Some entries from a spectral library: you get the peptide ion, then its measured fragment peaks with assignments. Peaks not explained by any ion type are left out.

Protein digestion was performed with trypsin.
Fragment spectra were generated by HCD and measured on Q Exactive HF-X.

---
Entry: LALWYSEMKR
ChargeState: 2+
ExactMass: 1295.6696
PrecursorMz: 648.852
ms2:
  813.403: 1.00  # y6
  136.078: 0.89  # Imm-Y
  185.131: 0.70  # b2
  157.135: 0.62  # a2
  999.485: 0.61  # y7
  102.057: 0.38  # Imm-E
  500.247: 0.36  # y7²⁺
  159.094: 0.29  # Imm-W
  556.791: 0.26  # y8²⁺
  175.122: 0.20  # y1
  1094.563: 0.19  # y8-H2O
  298.216: 0.17  # b3
  1112.564: 0.15  # y8
  592.308: 0.12  # y9²⁺
  491.735: 0.11  # y7-NH3²⁺
Reliability: secure